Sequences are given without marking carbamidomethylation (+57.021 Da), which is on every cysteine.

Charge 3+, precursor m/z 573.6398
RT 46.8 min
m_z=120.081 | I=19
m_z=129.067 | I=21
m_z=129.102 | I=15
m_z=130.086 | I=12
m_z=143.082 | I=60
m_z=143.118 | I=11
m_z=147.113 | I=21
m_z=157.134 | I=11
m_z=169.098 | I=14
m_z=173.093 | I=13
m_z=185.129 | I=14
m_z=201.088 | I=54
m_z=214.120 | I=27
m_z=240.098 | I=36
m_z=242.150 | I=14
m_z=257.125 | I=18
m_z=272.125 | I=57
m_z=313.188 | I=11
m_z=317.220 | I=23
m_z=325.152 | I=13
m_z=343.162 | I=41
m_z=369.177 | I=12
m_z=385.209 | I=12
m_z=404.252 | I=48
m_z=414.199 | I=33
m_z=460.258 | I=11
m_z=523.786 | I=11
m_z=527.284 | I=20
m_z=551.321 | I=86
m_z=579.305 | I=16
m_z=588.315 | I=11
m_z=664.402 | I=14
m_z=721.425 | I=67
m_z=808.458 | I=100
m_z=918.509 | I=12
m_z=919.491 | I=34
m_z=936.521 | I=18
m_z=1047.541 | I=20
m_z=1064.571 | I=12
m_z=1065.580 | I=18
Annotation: y1 at 147.113 | y3 at 317.220 | y4 at 404.252 | y5 at 551.321 | y6 at 664.402 | y7 at 721.425 | y8 at 808.458 | y9 at 936.521 | y10 at 1064.571 | b2 at 143.082 | b3 at 214.120 | b4 at 343.162 | b5 at 414.199 | b6 at 527.284 | y1-18 at 129.102 | y1-17 at 130.086 | y9-18 at 918.509 | y9-17 at 919.491 | y10-17 at 1047.541 | y10-18^2+ at 523.786 | b4-18 at 325.152 | int(AL-28) at 157.134 | int(AE-28) at 173.093 | int(AL) at 185.129 | int(AE) at 201.088 | int(LQ) at 242.150 | int(QQ) at 257.125 | int(AAE) at 272.125 | int(ALQ) at 313.188 | int(AEAL) at 385.209 | Imm-F at 120.081
Ranking:
1) AAAEALQQQSGIFSGLK: 99%
PTMs: none; Formula: C75H123N21O25; Theoretical neutral mass: 1717.8999 Da; Precursor error: -1.4 ppm; Share of listed intensity explained: 86%; Backbone bonds with an ion: 14 of 16; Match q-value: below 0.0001; Observed mass: 1717.898 Da

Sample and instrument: The material is from Fusarium graminearum. Experimental condition: extract: stress granule-enriched fraction. The peptides result from digestion with trypsin. Spectra were acquired on Q Exactive.